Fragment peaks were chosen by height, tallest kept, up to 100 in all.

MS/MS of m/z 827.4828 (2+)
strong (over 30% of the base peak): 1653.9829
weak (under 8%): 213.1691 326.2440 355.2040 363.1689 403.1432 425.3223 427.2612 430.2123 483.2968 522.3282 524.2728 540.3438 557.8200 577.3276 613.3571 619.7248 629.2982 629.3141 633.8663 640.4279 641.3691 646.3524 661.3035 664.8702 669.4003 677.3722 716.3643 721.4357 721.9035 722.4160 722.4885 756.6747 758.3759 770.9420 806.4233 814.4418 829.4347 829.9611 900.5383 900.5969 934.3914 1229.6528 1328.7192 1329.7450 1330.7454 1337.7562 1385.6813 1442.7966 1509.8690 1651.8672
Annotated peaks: b3 326.2440, b4 425.3223, b5-H2O 522.3282, b5 540.3438, y10++ 557.8200, b10++ 577.3276, b11++ 633.8663, y6-NH3 640.4279, y12++ 664.8702, y14++ 770.9420, y8 900.5383, y11 1229.6528, y12 1328.7192, b12 1337.7562
Top candidate: IVIVDVDENRLAVAK
Confidence in the match: very likely
Formula: C73H128N20O23
Theoretical neutral mass: 1652.9461 Da
Bond coverage: 8 of 14
Protein match: Sorbitol dehydrogenase (SDH, Q9FJ95)
Position in protein: 209-223

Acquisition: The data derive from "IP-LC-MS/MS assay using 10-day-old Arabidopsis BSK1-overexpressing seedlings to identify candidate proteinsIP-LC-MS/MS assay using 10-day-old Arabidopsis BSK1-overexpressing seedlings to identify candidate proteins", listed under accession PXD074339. Sample: Arabidopsis thaliana. Sample conditions: material: seedlings; time: 10 days; extract: anti-GFP immunoprecipitation. The peptides come from proteins digested with trypsin. Instrument: timsTOF Pro (fragmentation by CID).